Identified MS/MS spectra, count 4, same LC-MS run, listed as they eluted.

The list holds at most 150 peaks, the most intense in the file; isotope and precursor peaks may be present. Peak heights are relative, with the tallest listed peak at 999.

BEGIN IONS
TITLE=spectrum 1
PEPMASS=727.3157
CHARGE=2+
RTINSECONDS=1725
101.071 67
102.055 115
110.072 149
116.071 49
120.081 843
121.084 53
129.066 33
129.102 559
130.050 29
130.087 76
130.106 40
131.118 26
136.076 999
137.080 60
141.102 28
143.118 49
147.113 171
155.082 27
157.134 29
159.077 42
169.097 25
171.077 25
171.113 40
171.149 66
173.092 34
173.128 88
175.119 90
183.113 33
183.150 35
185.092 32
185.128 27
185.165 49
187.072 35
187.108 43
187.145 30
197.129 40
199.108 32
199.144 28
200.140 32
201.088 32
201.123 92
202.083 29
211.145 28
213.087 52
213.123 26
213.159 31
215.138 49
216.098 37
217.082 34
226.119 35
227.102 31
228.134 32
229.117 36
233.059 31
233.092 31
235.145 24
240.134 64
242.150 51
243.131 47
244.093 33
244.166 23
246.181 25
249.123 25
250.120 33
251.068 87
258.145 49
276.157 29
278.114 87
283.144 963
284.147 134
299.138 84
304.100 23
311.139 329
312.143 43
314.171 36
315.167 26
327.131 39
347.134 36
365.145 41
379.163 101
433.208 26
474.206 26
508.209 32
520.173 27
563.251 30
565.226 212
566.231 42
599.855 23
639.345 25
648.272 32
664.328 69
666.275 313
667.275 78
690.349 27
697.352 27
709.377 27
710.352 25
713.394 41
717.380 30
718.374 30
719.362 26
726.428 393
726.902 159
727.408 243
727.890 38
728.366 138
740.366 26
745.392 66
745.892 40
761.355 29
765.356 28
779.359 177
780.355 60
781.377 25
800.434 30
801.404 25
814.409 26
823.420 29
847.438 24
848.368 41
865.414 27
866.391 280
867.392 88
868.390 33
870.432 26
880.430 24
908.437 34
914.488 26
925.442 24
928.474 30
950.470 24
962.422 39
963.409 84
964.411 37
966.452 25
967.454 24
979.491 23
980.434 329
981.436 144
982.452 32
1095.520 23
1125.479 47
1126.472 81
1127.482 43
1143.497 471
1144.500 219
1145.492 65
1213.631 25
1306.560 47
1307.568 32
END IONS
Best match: FYYNSLTGECEK 90%
Fragment matches:
| m/z | ion |
|---|---|
| 102.06 | immonium E |
| 120.08 | immonium F |
| 121.08 | immonium F 13C |
| 129.10 | y1-18 |
| 130.09 | y1-17 |
| 130.11 | y1-18 13C |
| 136.08 | immonium Y |
| 137.08 | immonium Y 13C |
| 147.11 | y1 |
| 159.08 | internal TG |
| 173.13 | internal SL-28 |
| 183.11 | internal SL-18 |
| 187.07 | internal GE |
| 187.15 | internal LT-28 |
| 197.13 | internal LT-18 |
| 201.12 | internal SL |
| 202.08 | internal NS |
| 215.14 | internal LT |
| 233.06 | internal EC |
| 250.12 | internal YN-28 |
| 258.15 | y2-18 |
| 276.16 | y2 |
| 278.11 | internal YN |
| 283.14 | a2 |
| 284.15 | a2 13C |
| 299.14 | internal YY-28 |
| 311.14 | b2 |
| 312.14 | b2 13C |
| 315.17 | internal NSL |
| 327.13 | internal YY |
| 347.13 | internal YNS-18 |
| 365.15 | internal YNS |
| 379.16 | y3 |
| 474.21 | b3 |
| 508.21 | y4 |
| 563.25 | y10-18^2 |
| 565.23 | y5 |
| 566.23 | y5 13C |
| 666.28 | y6 |
| 667.28 | y6 13C |
| 761.36 | y7-18 |
| 779.36 | y7 |
| 866.39 | y8 |
| 867.39 | y8 13C |
| 868.39 | y8 13C2 |
| 962.42 | y9-18 |
| 963.41 | y9-17 |
| 964.41 | y9-17 13C |
| 980.43 | y9 |
| 981.44 | y9 13C |
| 1125.48 | y10-18 |
| 1126.47 | y10-17 |
| 1127.48 | y10-17 13C |
| 1143.50 | y10 |
| 1144.50 | y10 13C |
| 1306.56 | y11 |
| 1307.57 | y11 13C |

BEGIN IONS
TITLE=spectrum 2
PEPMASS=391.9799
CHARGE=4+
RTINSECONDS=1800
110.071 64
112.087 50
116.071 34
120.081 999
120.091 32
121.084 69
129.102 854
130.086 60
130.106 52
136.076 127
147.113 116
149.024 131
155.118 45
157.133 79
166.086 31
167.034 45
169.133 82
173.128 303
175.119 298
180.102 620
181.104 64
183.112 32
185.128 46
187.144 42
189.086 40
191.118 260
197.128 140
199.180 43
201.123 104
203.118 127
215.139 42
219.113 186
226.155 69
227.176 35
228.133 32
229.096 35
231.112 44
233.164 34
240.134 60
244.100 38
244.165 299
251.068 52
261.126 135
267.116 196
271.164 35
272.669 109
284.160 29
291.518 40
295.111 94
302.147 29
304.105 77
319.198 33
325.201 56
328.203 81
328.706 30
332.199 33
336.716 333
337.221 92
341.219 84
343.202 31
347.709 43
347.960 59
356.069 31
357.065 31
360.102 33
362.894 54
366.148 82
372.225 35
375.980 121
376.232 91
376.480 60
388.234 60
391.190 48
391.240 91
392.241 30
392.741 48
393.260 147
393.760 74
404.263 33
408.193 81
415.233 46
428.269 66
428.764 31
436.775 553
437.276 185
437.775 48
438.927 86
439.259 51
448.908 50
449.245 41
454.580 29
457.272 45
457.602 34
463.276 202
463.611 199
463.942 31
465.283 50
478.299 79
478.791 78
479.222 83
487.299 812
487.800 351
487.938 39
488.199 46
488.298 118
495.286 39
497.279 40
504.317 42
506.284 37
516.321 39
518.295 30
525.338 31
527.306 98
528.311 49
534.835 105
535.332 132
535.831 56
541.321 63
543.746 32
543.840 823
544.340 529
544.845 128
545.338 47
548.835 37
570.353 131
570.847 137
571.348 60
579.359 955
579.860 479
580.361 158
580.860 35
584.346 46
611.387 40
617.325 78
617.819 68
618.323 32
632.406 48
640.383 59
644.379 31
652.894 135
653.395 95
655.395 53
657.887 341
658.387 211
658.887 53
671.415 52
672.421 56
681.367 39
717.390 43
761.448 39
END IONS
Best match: IM[Oxidation]FALTSIKGVGRR 99%
Fragment matches:
| m/z | ion |
|---|---|
| 112.09 | immonium R-17 |
| 120.08 | immonium F |
| 121.08 | immonium F 13C |
| 130.09 | y3^3 |
| 157.13 | internal AL-28 |
| 173.13 | internal SI-28 |
| 175.12 | y1 |
| 183.11 | internal SI-18 |
| 185.13 | internal AL |
| 187.14 | internal LT-28 |
| 189.09 | internal TS |
| 191.12 | internal FA-28 |
| 197.13 | b2-64 |
| 201.12 | internal SI |
| 215.14 | internal LT |
| 219.11 | internal FA |
| 261.13 | b2 |
| 267.12 | internal M[Oxidation]F-28 |
| 272.67 | y5^2 |
| 291.52 | y8^3 |
| 295.11 | internal M[Oxidation]F |
| 325.20 | y9^3 |
| 328.20 | y6-17^2 |
| 328.71 | y6-17^2 13C |
| 332.20 | internal FAL |
| 336.72 | y6^2 |
| 337.22 | y6^2 13C |
| 362.89 | y10^3 |
| 366.15 | internal M[Oxidation]FA |
| 375.98 | parent-64^4 |
| 376.23 | parent-64^4 13C |
| 376.48 | parent-64^4 13C2 |
| 408.19 | b3 |
| 415.23 | b4-64 |
| 436.78 | y8^2 |
| 437.28 | y8^2 13C |
| 437.78 | y8^2 13C2 |
| 487.30 | y9^2 |
| 487.80 | y9^2 13C |
| 488.30 | y9^2 13C2 |
| 527.31 | y5-17 |
| 528.31 | y5-17 13C |
| 534.84 | y10-18^2 |
| 535.33 | y10-17^2 |
| 535.83 | y10-17^2 13C |
| 543.84 | y10^2 |
| 544.34 | y10^2 13C |
| 544.85 | y10^2 13C2 |
| 570.35 | y11-18^2 |
| 570.85 | y11-17^2 |
| 571.35 | y11-17^2 13C |
| 579.36 | y11^2 |
| 579.86 | y11^2 13C |
| 580.36 | y11^2 13C2 |
| 580.86 | y11^2 13C3 |
| 644.38 | y12-17^2 |
| 652.89 | y12^2 |
| 653.40 | y12^2 13C |
| 655.40 | y6-17 |
| 672.42 | y6 |

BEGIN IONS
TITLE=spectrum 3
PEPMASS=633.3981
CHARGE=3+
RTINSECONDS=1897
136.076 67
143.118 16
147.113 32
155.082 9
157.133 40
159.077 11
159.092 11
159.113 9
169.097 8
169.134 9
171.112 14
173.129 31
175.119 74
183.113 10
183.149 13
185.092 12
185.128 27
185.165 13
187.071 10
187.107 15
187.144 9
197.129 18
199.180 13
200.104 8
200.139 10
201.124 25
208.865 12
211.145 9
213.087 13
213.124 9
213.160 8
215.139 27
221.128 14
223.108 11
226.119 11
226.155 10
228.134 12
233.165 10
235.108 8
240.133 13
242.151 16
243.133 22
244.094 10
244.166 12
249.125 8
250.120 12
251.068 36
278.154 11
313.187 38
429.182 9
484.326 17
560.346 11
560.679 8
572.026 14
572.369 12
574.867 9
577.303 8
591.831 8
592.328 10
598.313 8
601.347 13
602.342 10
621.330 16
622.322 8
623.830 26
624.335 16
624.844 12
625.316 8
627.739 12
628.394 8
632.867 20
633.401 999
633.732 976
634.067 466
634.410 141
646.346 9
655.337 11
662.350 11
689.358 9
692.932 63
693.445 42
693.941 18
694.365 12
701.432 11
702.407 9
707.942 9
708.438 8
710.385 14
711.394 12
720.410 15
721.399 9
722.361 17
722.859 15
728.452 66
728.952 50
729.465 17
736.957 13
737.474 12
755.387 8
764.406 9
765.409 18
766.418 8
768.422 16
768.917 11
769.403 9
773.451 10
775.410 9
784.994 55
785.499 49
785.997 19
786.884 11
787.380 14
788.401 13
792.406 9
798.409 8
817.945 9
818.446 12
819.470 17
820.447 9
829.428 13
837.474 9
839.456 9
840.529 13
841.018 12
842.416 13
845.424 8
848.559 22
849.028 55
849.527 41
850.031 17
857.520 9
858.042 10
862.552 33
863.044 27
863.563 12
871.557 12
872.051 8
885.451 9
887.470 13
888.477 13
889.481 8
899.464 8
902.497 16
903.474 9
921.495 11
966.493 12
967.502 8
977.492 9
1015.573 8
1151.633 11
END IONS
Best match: ALQIAPRPVAGALRPIVR 90%
Fragment matches:
| m/z | ion |
|---|---|
| 157.13 | a2 |
| 175.12 | y1 |
| 185.13 | b2 |
| 200.10 | internal AGA |
| 228.13 | internal VAG |
| 242.15 | internal GAL |
| 313.19 | b3 |
| 484.33 | y4 |
| 572.03 | y16^3 |
| 574.87 | y11^2 |
| 633.40 | parent^3 |
| 633.73 | parent^3 13C |
| 634.07 | parent^3 13C2 |
| 692.93 | y13-17^2 |
| 701.43 | y13^2 |
| 707.94 | b14^2 |
| 708.44 | b14^2 13C |
| 728.45 | y14-17^2 |
| 728.95 | y14-17^2 13C |
| 736.96 | y14^2 |
| 784.99 | y15-17^2 |
| 785.50 | y15-17^2 13C |
| 786.00 | y15-17^2 13C2 |
| 849.03 | y16-17^2 |
| 849.53 | y16-17^2 13C |
| 850.03 | y16-17^2 13C2 |
| 857.52 | y16^2 |
| 862.55 | b17^2 |

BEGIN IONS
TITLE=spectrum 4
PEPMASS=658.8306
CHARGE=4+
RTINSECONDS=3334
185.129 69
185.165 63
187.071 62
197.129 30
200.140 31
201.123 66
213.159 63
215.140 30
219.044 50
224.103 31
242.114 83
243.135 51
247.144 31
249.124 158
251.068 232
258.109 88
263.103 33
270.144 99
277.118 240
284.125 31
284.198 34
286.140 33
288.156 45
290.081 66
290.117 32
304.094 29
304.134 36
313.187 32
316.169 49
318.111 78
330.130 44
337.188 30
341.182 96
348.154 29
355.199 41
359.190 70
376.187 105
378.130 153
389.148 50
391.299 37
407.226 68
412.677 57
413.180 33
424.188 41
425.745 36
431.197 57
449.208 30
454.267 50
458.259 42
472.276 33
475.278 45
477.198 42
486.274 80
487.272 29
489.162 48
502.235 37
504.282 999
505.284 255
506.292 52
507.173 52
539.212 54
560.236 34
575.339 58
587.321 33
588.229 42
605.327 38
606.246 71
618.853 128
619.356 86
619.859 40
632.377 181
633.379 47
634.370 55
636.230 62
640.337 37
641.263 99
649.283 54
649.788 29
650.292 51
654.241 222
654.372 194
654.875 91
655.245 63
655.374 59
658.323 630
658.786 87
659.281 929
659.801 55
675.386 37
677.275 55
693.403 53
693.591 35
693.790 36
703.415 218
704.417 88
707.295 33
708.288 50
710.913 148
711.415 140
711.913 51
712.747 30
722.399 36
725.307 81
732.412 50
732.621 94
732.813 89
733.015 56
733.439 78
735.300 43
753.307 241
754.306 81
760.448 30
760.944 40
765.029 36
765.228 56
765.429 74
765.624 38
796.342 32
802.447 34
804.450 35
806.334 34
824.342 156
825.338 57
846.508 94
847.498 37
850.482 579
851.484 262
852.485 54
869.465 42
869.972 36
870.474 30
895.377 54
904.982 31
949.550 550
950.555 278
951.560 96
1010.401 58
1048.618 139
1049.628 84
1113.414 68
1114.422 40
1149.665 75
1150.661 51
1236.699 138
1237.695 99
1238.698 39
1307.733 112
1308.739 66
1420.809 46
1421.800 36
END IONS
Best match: FEFDDVAADCVLASTVVFAKPPYK 90%
Fragment matches:
| m/z | ion |
|---|---|
| 185.13 | internal LA |
| 185.17 | internal VL-28 |
| 187.07 | internal AD |
| 200.14 | internal AK |
| 201.12 | internal TV |
| 213.16 | internal VL |
| 219.04 | internal DC |
| 247.14 | internal VF |
| 249.12 | a2 |
| 258.11 | internal AAD |
| 263.10 | internal FD |
| 270.14 | internal STV-18 |
| 277.12 | b2 |
| 284.20 | internal VLA |
| 286.14 | internal DVA |
| 288.16 | internal STV |
| 290.08 | internal ADC |
| 316.17 | internal CVL |
| 318.11 | internal DCV |
| 330.13 | internal DDV |
| 359.19 | internal ASTV |
| 378.13 | internal FDD |
| 389.15 | internal ADCV |
| 407.23 | y3 |
| 424.19 | b3 |
| 425.75 | y7^2 |
| 431.20 | internal DCVL |
| 475.28 | y8^2 |
| 477.20 | internal FDDV |
| 486.27 | y4-18 |
| 504.28 | y4 |
| 505.28 | y4 13C |
| 506.29 | y4 13C2 |
| 507.17 | internal EFDD |
| 539.21 | b4 |
| 575.34 | y10^2 |
| 618.85 | y11^2 |
| 619.36 | y11^2 13C |
| 619.86 | y11^2 13C2 |
| 632.38 | y5 |
| 633.38 | y5 13C |
| 636.23 | b5-18 |
| 654.24 | b5 |
| 654.37 | y12^2 |
| 654.88 | y12^2 13C |
| 655.25 | b5 13C |
| 655.37 | y12^2 13C2 |
| 703.42 | y6 |
| 704.42 | y6 13C |
| 710.91 | y13^2 |
| 711.42 | y13^2 13C |
| 711.91 | y13^2 13C2 |
| 735.30 | b6-18 |
| 753.31 | b6 |
| 754.31 | b6 13C |
| 760.45 | y14^2 |
| 760.94 | y14^2 13C |
| 806.33 | b7-18 |
| 824.34 | b7 |
| 850.48 | y7 |
| 851.48 | y7 13C |
| 852.49 | y7 13C2 |
| 869.47 | y16^2 |
| 869.97 | y16^2 13C |
| 870.47 | y16^2 13C2 |
| 895.38 | b8 |
| 904.98 | y17^2 |
| 949.55 | y8 |
| 950.56 | y8 13C |
| 951.56 | y8 13C2 |
| 1010.40 | b9 |
| 1048.62 | y9 |
| 1049.63 | y9 13C |
| 1113.41 | b10 |
| 1114.42 | b10 13C |
| 1149.67 | y10 |
| 1150.66 | y10 13C |
| 1236.70 | y11 |
| 1237.70 | y11 13C |
| 1238.70 | y11 13C2 |
| 1307.73 | y12 |
| 1308.74 | y12 13C |
| 1420.81 | y13 |
| 1421.80 | y13 13C |

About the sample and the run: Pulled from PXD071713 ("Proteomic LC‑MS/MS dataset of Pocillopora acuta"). This sample is of Pocillopora acuta origin. The digesting enzyme was trypsin. Mass spectrometer: Q Exactive HF. Fragmentation method: HCD.